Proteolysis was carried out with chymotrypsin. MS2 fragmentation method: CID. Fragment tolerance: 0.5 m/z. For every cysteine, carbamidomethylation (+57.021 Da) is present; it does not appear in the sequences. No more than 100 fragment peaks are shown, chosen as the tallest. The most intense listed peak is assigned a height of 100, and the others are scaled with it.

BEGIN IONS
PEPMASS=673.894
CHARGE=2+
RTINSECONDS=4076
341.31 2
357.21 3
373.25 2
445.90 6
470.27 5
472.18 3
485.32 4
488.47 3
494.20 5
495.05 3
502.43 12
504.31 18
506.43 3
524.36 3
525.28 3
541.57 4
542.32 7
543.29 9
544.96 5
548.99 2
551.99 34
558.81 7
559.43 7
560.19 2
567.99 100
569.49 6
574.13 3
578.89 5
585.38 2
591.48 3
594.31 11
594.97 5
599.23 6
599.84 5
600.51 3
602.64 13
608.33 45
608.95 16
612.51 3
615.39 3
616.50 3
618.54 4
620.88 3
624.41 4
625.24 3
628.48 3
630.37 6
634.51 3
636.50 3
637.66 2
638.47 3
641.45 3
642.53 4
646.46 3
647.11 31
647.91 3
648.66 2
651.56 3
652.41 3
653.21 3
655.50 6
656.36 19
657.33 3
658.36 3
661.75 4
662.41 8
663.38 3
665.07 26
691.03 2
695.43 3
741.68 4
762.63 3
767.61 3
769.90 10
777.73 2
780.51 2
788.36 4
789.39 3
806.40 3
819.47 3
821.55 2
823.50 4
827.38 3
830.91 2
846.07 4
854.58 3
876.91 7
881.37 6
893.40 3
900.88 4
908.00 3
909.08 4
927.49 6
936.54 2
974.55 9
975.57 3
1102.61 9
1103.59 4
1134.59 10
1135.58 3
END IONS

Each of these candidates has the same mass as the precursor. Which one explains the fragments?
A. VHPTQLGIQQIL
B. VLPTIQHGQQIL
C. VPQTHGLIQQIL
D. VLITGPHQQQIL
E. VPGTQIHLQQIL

VLPTIQHGQQIL, listed as B.

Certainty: secure
Marked peaks: 373.25: y3; 506.43: b5-H2O; 524.36: b5; 551.99: b10(2+); 567.99: y10(2+); 608.33: b11(2+); 652.41: b6; 665.07: p-H2O(2+); 695.43: y6; 823.50: y7; 936.54: y8; 974.55: b9; 975.57: b9 M+1; 1102.61: b10; 1103.59: b10 M+1; 1134.59: y10; 1135.58: y10 M+1